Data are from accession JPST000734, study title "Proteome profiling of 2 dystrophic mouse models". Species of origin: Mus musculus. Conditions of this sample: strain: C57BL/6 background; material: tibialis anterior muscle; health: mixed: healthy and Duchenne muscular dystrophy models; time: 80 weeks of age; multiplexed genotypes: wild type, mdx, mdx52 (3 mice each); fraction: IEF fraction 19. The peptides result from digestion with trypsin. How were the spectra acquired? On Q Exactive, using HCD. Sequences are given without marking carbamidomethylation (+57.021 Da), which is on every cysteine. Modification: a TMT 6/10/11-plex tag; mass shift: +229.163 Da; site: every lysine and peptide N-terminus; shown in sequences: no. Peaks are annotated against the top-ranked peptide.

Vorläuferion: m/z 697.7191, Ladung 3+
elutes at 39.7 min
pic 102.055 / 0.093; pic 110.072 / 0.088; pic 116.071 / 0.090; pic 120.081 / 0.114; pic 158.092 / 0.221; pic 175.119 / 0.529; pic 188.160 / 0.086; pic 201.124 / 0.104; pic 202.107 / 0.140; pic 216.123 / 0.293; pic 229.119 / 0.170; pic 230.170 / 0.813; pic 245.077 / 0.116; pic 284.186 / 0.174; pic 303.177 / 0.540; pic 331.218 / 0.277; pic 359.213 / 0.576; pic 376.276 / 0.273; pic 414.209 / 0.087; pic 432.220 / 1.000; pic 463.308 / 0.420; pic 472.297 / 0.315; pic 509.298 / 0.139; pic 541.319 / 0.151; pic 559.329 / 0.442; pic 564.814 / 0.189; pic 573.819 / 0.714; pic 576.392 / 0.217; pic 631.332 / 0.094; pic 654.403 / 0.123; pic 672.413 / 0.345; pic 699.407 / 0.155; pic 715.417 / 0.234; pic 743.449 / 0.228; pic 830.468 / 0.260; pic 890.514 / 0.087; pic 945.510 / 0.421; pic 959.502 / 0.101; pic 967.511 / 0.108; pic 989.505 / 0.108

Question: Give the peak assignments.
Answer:
y1 175.119
y3 303.177
y4 432.220
y7(2+) 509.298
y8(2+) 573.819
y9(2+) 631.332
b1 359.213
b2 472.297
b3 559.329
b4 672.413
b5 743.449
b7 945.510
y1-NH3 158.092
y4-H2O 414.209
y8-H2O(2+) 564.814
b3-H2O 541.319
b4-H2O 654.403
a1 331.218
internal LS 201.124
internal N[+0.9840]E 245.077
internal N[+0.9840]ELK 715.417
E immonium 102.055
intact tag 230.170

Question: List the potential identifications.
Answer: ELSLASN[+0.9840]ELKDEGAR (prob. 98%)

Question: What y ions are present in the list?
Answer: y1, y3, y4, y7, y8 and y9.

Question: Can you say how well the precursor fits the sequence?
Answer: The mass error is +4.5 ppm, as the calculated m/z is 697.7160.